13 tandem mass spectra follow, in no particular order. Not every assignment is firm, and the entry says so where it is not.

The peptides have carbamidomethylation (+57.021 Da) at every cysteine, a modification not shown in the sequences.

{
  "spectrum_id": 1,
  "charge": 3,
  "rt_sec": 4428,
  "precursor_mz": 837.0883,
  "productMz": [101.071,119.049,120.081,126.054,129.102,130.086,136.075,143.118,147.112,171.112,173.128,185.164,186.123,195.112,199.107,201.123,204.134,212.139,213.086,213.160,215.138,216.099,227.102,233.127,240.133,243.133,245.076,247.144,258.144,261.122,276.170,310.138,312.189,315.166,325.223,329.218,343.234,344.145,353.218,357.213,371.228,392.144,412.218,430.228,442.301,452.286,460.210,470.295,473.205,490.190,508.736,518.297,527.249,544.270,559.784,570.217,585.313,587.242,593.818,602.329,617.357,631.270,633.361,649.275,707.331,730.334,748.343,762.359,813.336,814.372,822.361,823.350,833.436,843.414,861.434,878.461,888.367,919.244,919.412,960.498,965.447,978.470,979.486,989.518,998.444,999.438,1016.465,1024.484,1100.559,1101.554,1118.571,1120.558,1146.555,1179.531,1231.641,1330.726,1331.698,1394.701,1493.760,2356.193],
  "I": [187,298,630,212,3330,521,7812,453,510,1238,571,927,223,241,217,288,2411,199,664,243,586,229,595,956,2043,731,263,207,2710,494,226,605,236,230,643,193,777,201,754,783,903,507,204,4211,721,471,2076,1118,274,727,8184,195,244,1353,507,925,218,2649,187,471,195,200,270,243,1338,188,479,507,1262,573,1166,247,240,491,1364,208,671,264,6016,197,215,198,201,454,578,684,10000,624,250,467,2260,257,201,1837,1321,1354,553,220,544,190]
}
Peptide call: LGSLVDEFKELVYPPDYNPEGK [very high, 99%]
Monoisotopic mass: 2508.2424 Da | Protein's organism: Homo sapiens
Fragment ions:
y1	147.112
y2	204.134
y4	430.228
y5	544.270
y6	707.331
y7	822.361
y8	919.412
y8(2+)	460.210
y9	1016.465
y9(2+)	508.736
y10	1179.531
b2	171.112
b3	258.144
b4	371.228
b5	470.295
b8	861.434
b9	989.518
b10	1118.571
b10(2+)	559.784
b11	1231.641
b12	1330.726
y1-H2O	129.102
y1-NH3	130.086
y2-H2O	186.123
y3-H2O	315.166
y4-H2O	412.218
y5-NH3	527.249
y9-NH3	999.438
b3-H2O	240.133
b4-H2O	353.218
b5-H2O	452.286
b8-H2O	843.414
b10-H2O	1100.559
a2	143.118
a4	343.234
a5	442.301
a8	833.436
int. SL-CO	173.128
int. LV-CO	185.164
int. PP	195.112
int. PE-CO	199.107
int. SL	201.123
int. PD	213.086
int. LV	213.160
int. EL-CO	215.138
int. PE	227.102
int. YP-CO	233.127
int. EL	243.133
int. DE	245.076
int. YP	261.122
int. FK	276.170
int. PPD	310.138
int. VDE	344.145
int. GSLV	357.213
int. DEF	392.144
int. YPPD	473.205
int. PDYN	490.190
int. FKEL	518.297
int. PPDYN	587.242
imm. F	120.081
imm. Y	136.075

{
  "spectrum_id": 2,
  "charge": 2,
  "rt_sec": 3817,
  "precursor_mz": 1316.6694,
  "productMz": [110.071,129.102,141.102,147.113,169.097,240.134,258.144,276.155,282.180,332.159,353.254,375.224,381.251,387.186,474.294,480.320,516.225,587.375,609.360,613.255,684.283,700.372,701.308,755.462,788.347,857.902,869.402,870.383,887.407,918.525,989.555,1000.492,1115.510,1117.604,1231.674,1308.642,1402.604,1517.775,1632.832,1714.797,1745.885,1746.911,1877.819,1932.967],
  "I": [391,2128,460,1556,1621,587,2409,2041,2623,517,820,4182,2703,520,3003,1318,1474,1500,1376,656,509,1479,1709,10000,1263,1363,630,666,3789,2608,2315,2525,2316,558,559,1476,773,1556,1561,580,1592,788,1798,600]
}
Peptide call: KEEENASVIDSAELQAYPALVVEK [very high, 99%]
Monoisotopic mass: 2631.3279 Da | Protein's organism: Homo sapiens
Fragment ions:
y1	147.113
y2	276.155
y3	375.224
y4	474.294
y5	587.375
y7	755.462
y8	918.525
y9	989.555
y10	1117.604
y15	1632.832
b2	258.144
b3	387.186
b4	516.225
b6	701.308
b7	788.347
b8	887.407
b9	1000.492
b10	1115.510
b16	1714.797
b16(2+)	857.902
y1-H2O	129.102
b2-H2O	240.134
b5-NH3	613.255
b6-NH3	684.283
b8-H2O	869.402
b8-NH3	870.383
int. PA-CO	141.102
int. PA	169.097
int. PAL	282.180
int. AYP	332.159
int. PALV	381.251
int. PALVV	480.320
int. PALVVE	609.360

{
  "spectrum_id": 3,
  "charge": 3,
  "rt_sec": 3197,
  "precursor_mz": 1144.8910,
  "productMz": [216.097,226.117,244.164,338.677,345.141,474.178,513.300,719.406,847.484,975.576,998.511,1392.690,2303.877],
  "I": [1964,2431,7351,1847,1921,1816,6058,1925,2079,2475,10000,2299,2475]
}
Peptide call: SQEELSPSPPLLNPSTPQSTESQPTTGEPATPK [low, 60%]
Fragment ions:
y2	244.164
y5	513.300
y10	998.511
b2	216.097
b3	345.141
b4	474.178
b13	1392.690
int. PQ	226.117

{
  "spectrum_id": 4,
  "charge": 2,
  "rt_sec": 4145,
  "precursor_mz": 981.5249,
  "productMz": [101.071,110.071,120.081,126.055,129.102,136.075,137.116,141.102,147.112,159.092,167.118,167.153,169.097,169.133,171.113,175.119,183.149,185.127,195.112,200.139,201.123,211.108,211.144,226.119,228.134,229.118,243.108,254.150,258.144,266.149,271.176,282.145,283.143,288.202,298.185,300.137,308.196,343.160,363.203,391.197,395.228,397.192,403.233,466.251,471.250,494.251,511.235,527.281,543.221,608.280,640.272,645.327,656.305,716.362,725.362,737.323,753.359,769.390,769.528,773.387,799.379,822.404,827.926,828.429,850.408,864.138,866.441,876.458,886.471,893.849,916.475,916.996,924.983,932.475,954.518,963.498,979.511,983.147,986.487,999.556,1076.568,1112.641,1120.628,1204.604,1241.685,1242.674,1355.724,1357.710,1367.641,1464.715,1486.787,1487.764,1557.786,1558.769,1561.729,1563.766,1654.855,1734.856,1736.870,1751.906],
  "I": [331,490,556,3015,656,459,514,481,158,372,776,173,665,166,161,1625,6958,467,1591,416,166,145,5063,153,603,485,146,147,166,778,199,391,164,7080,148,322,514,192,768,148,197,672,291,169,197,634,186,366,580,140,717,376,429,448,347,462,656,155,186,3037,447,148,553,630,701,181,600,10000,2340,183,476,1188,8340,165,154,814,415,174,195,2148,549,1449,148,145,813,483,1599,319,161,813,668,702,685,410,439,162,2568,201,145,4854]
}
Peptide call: IPPPAMNEIILGANQDIR [very high, 99%]
Monoisotopic mass: 1961.0404 Da | Protein's organism: Homo sapiens
Fragment ions:
y1	175.119
y2	288.202
y3	403.233
y5	645.327
y6	716.362
y7	773.387
y8	886.471
y9	999.556
y10	1112.641
y11	1241.685
y12	1355.724
y14	1557.786
y15	1654.855
y15(2+)	827.926
y16	1751.906
y16(2+)	876.458
y17(2+)	924.983
b2	211.144
b3	308.196
b8	850.408
b9	963.498
b10	1076.568
y2-NH3	271.176
y17-NH3(2+)	916.475
a2	183.149
int. PA-CO	141.102
int. PP-CO	167.118
int. PA	169.097
int. LG	171.113
int. PP	195.112
int. DI-CO	201.123
int. DI	229.118
int. NQ	243.108
int. PPA	266.149
int. PAM	300.137
int. PPPA	363.203
int. PPAM	397.192
int. PPAMN	511.235
int. PAMNE	543.221
int. PPAMNE	640.272
int. PAMNEI	656.305
imm. Q	101.071
y15(2+) M+1	828.429

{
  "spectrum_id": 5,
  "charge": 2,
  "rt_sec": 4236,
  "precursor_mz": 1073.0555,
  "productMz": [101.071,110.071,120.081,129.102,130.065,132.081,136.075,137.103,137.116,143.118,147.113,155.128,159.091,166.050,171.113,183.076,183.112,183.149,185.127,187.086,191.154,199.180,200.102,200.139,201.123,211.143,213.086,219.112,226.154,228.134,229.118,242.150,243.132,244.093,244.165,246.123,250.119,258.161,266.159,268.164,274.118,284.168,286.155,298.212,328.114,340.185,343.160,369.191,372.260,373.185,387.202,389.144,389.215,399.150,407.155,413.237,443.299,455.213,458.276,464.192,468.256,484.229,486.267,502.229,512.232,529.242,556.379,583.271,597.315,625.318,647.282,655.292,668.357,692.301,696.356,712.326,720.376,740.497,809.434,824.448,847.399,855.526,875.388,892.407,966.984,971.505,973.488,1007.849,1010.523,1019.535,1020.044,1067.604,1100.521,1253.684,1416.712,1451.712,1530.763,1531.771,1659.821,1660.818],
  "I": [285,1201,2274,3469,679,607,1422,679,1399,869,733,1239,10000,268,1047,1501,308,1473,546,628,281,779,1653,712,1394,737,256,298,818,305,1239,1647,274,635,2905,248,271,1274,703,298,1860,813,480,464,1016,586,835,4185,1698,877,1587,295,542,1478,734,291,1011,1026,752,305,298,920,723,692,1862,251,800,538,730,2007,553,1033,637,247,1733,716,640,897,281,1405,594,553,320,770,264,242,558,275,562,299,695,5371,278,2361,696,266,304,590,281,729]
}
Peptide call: LSWVENYWPDDALLAKPK [very high, 99%]
Monoisotopic mass: 2144.0942 Da | Protein's organism: Homo sapiens
Fragment ions:
y1	147.113
y2	244.165
y3	372.260
y4	443.299
y5	556.379
y7	740.497
y8	855.526
y10	1067.604
y11	1253.684
y14	1659.821
b2	201.123
b3	387.202
b4	486.267
b7	892.407
y1-H2O	129.102
y2-H2O	226.154
b2-H2O	183.112
b3-H2O	369.191
b4-H2O	468.256
b6-NH3	712.326
b7-NH3	875.388
a4	458.276
int. ALL	298.212
int. PDD	328.114
int. VEN	343.160
int. SWV	373.185
int. ENY-H2O	389.144
int. PDDA	399.150
int. ENY	407.155
int. DALL	413.237
int. NYW	464.192
int. SWVE	502.229
int. PDDAL	512.232
int. WVEN	529.242
int. PDDALL	625.318
imm. Y	136.075
imm. W	159.091

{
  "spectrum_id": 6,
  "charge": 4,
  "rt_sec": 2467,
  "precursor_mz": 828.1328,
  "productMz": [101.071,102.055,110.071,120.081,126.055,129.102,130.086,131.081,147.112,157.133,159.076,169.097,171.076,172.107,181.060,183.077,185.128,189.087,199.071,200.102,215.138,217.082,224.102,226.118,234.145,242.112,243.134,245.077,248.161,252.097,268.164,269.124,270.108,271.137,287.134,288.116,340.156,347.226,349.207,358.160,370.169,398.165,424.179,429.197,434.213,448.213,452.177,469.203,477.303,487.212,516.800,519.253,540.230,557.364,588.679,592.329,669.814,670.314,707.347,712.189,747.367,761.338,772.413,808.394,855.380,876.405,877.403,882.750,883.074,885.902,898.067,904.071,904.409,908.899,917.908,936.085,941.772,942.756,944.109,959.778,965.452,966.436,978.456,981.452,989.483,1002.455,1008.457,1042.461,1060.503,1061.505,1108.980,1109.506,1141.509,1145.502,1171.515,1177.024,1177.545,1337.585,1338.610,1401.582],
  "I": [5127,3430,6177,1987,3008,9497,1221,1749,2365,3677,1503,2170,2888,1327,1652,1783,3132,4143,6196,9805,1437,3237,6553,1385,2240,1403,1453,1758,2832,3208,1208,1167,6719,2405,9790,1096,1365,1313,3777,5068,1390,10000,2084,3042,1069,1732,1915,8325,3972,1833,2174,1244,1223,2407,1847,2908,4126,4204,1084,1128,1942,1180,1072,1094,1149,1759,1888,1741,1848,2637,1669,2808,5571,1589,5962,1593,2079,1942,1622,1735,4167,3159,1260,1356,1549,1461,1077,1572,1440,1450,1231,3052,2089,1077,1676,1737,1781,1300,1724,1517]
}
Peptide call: ESAQAIEDLAGFKDPAAGHTEESM[Oxidation]TDDKTTK [very high, 99%]
Monoisotopic mass: 3308.4991 Da | Protein's organism: Homo sapiens
Fragment ions:
y1	147.112
y2	248.161
y3	349.207
y4	477.303
y5	592.329
y6	707.347
y7	808.394
y9	1042.461
y10	1171.515
y12	1401.582
y17(2+)	917.908
y21(2+)	1141.509
y21(3+)	761.338
y22(2+)	1177.024
y25(3+)	904.071
y26(3+)	941.772
y27(3+)	965.452
b2	217.082
b3	288.116
b5	487.212
y1-H2O	129.102
y1-NH3	130.086
y17-CH4SO(2+)	885.902
y17-H2O(2+)	908.899
y18-H2O(2+)	966.436
y21-CH4SO(2+)	1109.506
b2-H2O	199.071
b3-H2O	270.108
b4-H2O	398.165
b5-H2O	469.203
b21-NH3(2+)	1061.505
a1	102.055
a2	189.087
int. AAG	200.102
int. SAQ-H2O	269.124
int. AQA	271.137
int. SAQ	287.134
int. IED	358.160
int. AIED	429.197
int. PAAGH	434.213
imm. Q	101.071
imm. H	110.071
imm. F	120.081
y25(3+) M+1	904.409

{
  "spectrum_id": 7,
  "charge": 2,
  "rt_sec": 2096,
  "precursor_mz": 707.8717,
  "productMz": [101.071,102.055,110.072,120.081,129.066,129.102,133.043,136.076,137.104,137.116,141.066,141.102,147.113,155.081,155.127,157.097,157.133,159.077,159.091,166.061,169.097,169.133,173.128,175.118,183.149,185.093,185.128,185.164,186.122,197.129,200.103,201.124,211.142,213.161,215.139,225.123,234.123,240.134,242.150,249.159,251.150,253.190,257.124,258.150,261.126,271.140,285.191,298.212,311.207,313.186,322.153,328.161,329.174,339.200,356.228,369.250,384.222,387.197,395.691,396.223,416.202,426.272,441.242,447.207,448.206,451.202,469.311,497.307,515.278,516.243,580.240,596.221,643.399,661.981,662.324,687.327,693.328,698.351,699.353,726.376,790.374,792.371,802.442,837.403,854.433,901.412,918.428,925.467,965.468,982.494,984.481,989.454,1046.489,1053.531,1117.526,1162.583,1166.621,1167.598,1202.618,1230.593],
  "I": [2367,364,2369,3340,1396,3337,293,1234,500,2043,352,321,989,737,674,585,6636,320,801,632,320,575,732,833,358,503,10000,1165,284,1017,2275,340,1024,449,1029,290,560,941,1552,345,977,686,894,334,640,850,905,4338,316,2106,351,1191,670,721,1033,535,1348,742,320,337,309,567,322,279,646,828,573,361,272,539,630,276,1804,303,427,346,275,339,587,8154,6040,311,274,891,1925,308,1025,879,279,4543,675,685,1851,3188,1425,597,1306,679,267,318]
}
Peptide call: AILAGAQPIEEM[Oxidation]R [very high, 99%]
Monoisotopic mass: 1413.7286 Da | Protein's organism: Homo sapiens
Fragment ions:
y1	175.118
y2	322.153
y3	451.202
y4	580.240
y5	693.328
y6	790.374
y6(2+)	395.691
y7	918.428
y9	1046.489
y10	1117.526
b2	185.128
b3	298.212
b4	369.250
b5	426.272
b6	497.307
y3-CH4SO	387.197
y4-CH4SO	516.243
y6-CH4SO	726.376
y7-CH4SO	854.433
y7-NH3	901.412
y8-CH4SO	925.467
y9-CH4SO	982.494
y10-CH4SO	1053.531
a2	157.133
a6	469.311
p-NH3(2+)	699.353
int. AGA	200.103
int. LAG	242.150
int. GAQ	257.124
int. LAGA	313.186
int. AGAQ	328.161
int. QPI	339.200
imm. Q	101.071
imm. E	102.055

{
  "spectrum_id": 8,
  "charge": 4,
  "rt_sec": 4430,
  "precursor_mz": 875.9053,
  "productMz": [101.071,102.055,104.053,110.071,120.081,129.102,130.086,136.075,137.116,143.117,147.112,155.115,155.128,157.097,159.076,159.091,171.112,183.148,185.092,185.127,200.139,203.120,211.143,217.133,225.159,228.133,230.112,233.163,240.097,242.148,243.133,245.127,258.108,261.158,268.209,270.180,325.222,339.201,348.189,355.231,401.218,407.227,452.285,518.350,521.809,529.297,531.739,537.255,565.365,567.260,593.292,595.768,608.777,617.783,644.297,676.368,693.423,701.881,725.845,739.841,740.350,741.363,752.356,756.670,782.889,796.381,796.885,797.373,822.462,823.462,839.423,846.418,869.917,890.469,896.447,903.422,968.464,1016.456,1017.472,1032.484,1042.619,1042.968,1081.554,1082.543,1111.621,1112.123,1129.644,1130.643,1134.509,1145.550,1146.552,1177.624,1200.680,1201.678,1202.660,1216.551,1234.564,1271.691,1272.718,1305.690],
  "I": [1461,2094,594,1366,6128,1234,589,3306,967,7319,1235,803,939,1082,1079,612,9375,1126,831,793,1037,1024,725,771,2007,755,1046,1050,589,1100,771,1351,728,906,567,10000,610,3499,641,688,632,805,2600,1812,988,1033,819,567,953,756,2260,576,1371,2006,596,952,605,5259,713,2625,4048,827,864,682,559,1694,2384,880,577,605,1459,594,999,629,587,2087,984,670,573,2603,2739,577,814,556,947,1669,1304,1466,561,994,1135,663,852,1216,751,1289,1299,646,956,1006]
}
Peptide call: SAALHGLCHDATPFIFSEENSALEYFGEM[Oxidation]LK [high, 90%]
Monoisotopic mass: 3499.6064 Da | Protein's organism: Homo sapiens
Fragment ions:
y1	147.112
y3	407.227
y5	593.292
y7	903.422
y9	1145.550
b2	159.076
b3	230.112
b10(2+)	531.739
b11(2+)	567.260
b12	1234.564
b12(2+)	617.783
b14(2+)	739.841
b15(2+)	796.381
b16(2+)	869.917
y1-H2O	129.102
y1-NH3	130.086
y5-CH4SO	529.297
y7-CH4SO	839.423
y8-CH4SO	968.464
y9-CH4SO	1081.554
b12-H2O	1216.551
b12-H2O(2+)	608.777
b21-NH3(2+)	1134.509
int. IFS	348.189
imm. E	102.055
imm. M	104.053
imm. H	110.071
imm. F	120.081
imm. Y	136.075
b14(2+) M+1	740.350
b15(2+) M+1	796.885
y9 M+1	1146.552

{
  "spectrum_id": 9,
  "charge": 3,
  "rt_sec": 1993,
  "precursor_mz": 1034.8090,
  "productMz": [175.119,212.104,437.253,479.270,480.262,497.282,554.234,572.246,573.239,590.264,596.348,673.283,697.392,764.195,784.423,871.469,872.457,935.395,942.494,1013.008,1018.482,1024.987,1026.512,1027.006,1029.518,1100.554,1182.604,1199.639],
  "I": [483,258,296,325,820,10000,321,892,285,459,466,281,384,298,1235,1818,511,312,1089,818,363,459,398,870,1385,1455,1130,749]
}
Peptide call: AGCSTITDSSSAASTSSSSSAVASASSTVPPGAR [high, 90%]
Monoisotopic mass: 3101.4055 Da | Protein's organism: Homo sapiens
Fragment ions:
y1	175.119
y5	497.282
y6	596.348
y7	697.392
y8	784.423
y9	871.469
y10	942.494
y11	1029.518
y12	1100.554
y13	1199.639
y23(2+)	1018.482
b6	590.264
y5-NH3	480.262
y13-NH3	1182.604
b6-H2O	572.246
b7-H2O	673.283

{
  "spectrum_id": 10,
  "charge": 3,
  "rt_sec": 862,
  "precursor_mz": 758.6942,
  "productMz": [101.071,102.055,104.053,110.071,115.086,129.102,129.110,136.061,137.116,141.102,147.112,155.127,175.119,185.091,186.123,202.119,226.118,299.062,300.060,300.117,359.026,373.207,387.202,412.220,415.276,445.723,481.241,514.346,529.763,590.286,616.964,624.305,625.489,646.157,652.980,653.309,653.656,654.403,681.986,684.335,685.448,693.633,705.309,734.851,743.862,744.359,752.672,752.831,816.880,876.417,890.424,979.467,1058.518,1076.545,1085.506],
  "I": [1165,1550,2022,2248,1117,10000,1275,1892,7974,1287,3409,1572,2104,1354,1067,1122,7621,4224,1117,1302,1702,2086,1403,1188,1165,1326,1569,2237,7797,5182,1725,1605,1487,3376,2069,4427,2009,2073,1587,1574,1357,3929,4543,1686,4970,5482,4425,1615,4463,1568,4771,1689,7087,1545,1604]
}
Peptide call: ETSPQVKGEEMPAGKDQEASR [high, 90%]
Monoisotopic mass: 2273.0594 Da | Protein's organism: Homo sapiens
Fragment ions:
y1	175.119
y5	590.286
y6	705.309
y8	890.424
y8(2+)	445.723
y9(2+)	481.241
y10	1058.518
y10(2+)	529.763
y14(2+)	752.831
y15(2+)	816.880
y18(3+)	652.980
b10	1085.506
b3-H2O	300.117
b6-H2O	624.305
a1	102.055
int. PAG	226.118
int. SPQV	412.220
imm. Q	101.071
imm. M	104.053
y18(3+) M+1	653.309

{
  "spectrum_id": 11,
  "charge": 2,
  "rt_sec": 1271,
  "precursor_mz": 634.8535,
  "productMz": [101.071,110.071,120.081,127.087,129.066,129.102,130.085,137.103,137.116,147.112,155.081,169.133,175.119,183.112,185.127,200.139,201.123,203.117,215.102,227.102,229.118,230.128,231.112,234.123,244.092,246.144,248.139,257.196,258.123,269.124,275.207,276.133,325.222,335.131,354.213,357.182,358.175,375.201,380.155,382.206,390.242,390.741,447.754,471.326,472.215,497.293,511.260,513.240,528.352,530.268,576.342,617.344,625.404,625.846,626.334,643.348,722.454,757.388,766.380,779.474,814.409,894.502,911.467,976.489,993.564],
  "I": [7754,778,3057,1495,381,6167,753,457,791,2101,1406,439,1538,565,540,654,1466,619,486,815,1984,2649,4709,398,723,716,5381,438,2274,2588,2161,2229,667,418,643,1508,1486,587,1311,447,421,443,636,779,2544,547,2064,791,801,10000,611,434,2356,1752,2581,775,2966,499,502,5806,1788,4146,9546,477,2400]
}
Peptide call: QFVDGPPGPVKK [very high, 99%]
Monoisotopic mass: 1267.6925 Da | Protein's organism: Homo sapiens
Fragment ions:
y1	147.112
y2	275.207
y4	471.326
y5	528.352
y6	625.404
y7	722.454
y8	779.474
y8(2+)	390.242
y9	894.502
y9(2+)	447.754
y10	993.564
y10(2+)	497.293
b2	276.133
b3	375.201
y1-H2O	129.102
y1-NH3	130.085
y2-H2O	257.196
b2-H2O	258.123
b3-NH3	358.175
b4-H2O	472.215
b10-H2O	976.489
a1	101.071
a2	248.139
p-H2O(2+)	625.846
p-NH3(2+)	626.334
int. GP-CO	127.087
int. GP	155.081
int. VD	215.102
int. PVK	325.222
imm. F	120.081

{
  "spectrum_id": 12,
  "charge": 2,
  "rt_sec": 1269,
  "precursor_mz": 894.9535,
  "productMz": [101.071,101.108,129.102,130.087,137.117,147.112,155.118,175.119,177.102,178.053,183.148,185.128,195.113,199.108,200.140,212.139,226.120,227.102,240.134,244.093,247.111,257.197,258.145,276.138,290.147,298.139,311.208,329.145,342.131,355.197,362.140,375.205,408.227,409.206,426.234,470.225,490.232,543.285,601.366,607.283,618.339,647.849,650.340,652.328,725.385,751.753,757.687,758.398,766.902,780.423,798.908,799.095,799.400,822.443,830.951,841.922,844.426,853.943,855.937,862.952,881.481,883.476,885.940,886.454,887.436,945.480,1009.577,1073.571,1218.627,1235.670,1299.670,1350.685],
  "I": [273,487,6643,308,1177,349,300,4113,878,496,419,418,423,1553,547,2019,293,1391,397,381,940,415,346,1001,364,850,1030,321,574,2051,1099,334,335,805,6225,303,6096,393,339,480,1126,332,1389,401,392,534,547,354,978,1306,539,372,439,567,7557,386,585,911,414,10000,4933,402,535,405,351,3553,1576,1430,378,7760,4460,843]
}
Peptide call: KM[Oxidation]VDPEKPQLGM[Oxidation]IDR [very high, 99%]
Monoisotopic mass: 1787.8910 Da | Protein's organism: Homo sapiens
Fragment ions:
y1	175.119
y2	290.147
y5	607.283
y8	945.480
y9	1073.571
y11	1299.670
y11(2+)	650.340
b2	276.138
b3	375.205
b4	490.232
b7	844.426
y5-CH4SO	543.285
y8-CH4SO	881.481
y9-CH4SO	1009.577
y11-CH4SO	1235.670
y11-CH4SO(2+)	618.339
b2-CH4SO	212.139
b3-CH4SO	311.208
b4-CH4SO	426.234
b6-CH4SO	652.328
b7-CH4SO	780.423
a1	101.108
p-CH4SO(2+)	862.952
p-H2O(2+)	885.940
int. DPE	342.131
int. PEK	355.197
int. M[Oxidation]VD	362.140
int. DPEK	470.225
imm. Q	101.071

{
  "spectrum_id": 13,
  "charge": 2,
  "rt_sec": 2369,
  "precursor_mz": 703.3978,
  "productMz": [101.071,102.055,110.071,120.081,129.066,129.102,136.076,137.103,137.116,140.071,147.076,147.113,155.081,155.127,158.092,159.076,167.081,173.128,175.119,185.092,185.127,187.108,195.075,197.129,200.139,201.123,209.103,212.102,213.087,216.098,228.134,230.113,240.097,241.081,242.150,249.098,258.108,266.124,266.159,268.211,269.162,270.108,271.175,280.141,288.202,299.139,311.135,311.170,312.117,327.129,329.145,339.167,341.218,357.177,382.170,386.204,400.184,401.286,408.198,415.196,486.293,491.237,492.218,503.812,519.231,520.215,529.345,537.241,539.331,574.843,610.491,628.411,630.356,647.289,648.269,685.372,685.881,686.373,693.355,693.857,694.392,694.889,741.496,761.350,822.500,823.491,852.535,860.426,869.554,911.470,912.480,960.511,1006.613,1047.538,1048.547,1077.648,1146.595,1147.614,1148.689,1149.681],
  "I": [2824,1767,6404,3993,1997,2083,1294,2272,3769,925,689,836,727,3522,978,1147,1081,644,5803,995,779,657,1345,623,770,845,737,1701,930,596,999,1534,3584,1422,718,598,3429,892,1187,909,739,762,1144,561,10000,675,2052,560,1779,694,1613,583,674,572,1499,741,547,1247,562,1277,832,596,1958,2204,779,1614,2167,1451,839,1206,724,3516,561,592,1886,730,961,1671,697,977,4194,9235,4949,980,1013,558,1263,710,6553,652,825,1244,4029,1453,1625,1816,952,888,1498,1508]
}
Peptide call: QEAAHQIVQLIR [very high, 99%]
Monoisotopic mass: 1404.7837 Da | Protein's organism: Homo sapiens
Fragment ions:
y1	175.119
y2	288.202
y3	401.286
y4	529.345
y5	628.411
y6	741.496
y7	869.554
y8	1006.613
y8(2+)	503.812
y9	1077.648
y9(2+)	539.331
y10	1148.689
y10(2+)	574.843
b2	258.108
b3	329.145
b4	400.184
b5	537.241
y1-NH3	158.092
y2-NH3	271.175
y7-NH3	852.535
b2-H2O	240.097
b2-NH3	241.081
b3-H2O	311.135
b3-NH3	312.117
b4-H2O	382.170
b5-H2O	519.231
b5-NH3	520.215
b6-H2O	647.289
b6-NH3	648.269
b7-NH3	761.350
b8-NH3	860.426
a1	101.071
a2	230.113
p-H2O(2+)	694.392
p-NH3(2+)	694.889
int. VQ-CO	200.139
int. AH	209.103
int. VQ	228.134
int. QI	242.150
int. HQ	266.124
int. AAH	280.141
int. QIV	341.218
int. AAHQ	408.198
imm. E	102.055
imm. H	110.071

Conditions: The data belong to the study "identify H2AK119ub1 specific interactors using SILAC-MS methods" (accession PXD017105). This sample is of Homo sapiens origin. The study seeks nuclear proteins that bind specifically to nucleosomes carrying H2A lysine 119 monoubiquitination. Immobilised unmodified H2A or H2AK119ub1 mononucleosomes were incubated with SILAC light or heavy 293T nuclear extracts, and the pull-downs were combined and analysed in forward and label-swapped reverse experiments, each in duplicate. The sample: strain: HEK293T; material: nuclear extract pull-down; extract: mononucleosome pull-down, in-gel digest; bait: H2AK119ub1 mononucleosome and unmodified H2A mononucleosome mixed. Protease for the digest: trypsin. MS2 spectra: HCD, acquired on Q Exactive.